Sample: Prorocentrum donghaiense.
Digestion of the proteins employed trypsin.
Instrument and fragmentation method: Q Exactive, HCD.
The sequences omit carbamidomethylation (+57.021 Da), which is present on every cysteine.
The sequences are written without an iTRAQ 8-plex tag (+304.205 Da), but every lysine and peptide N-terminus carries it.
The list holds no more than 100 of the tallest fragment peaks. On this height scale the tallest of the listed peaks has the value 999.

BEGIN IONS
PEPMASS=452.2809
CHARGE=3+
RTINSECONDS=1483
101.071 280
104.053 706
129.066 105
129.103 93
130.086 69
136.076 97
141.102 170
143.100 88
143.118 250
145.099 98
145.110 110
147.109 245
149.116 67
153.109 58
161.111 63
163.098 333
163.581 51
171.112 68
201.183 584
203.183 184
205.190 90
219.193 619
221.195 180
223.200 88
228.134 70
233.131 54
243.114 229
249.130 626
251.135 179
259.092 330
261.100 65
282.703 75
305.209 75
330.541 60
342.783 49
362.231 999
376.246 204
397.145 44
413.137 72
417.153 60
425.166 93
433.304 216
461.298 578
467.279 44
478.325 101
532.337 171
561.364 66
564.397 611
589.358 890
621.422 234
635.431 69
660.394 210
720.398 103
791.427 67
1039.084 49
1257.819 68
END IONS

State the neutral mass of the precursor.
1353.821 Da. Working: subtract the proton mass 1.00728 from the m/z, then multiply by 3.

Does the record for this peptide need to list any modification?
No reportable modification.

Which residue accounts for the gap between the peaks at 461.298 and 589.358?
The match is glutamine (Q): gap 128.060, residue mass 128.059.

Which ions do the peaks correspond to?
101.07 [imm(Q)] | 104.05 [imm(M)] | 282.70 [y2²⁺] | 305.21 [intact tag] | 362.23 [b1] | 433.30 [a2] | 461.30 [b2] | 561.36 [a3] | 564.40 [y2] | 589.36 [b3] | 635.43 [y3] | 720.40 [b4] | 791.43 [b5]

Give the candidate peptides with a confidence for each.
  GVQMAIK [very likely, 90%]